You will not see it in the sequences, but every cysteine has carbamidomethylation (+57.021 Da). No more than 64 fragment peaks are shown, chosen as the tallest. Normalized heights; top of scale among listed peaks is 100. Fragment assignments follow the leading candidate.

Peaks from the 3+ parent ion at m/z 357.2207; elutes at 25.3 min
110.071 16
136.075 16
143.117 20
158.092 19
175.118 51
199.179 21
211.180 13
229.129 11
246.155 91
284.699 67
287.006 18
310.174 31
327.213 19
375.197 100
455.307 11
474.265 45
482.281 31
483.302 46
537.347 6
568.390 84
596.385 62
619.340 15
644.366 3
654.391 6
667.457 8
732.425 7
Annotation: 175.118 y(1)+ +R; 246.155 y(2)+ +A; 375.197 y(3)+ +E; 474.265 y(4)+ +V; 644.366 y(6)+ +GL; 327.213 b(3)+ +GLR; 483.302 b(5)+ +VG; 596.385 b(6)+ +L; 158.092 y(1)-NH3+; 229.129 y(2)-NH3+; 143.117 a(2)+; 455.307 a(5)+; 568.390 a(6)+
Peptide: GLRVGLVEAR
How sure: near certain, 99%
Chemical formula: C46H84N16O13
Calculated mass: 1068.6404 Da
Precursor mass error: -0.1 ppm
Intensity explained: 69%
Backbone bonds with an ion: 7 of 9
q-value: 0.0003

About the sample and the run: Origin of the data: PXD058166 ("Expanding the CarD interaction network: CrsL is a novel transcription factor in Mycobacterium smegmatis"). Source species: Mycolicibacterium smegmatis. Experimental condition: material: cells; genotype: ApeB-FLAG; treatment: anhydrotetracycline induction; dose: 10 ng/mL anhydrotetracycline; time: stationary phase (24 h); medium: Middlebrook 7H9 with 0.2% glycerol and 0.05% Tween 80; extract: anti-FLAG immunoprecipitation eluate. Protease: trypsin. Note that the data were acquired on Orbitrap Fusion Lumos with HCD fragmentation.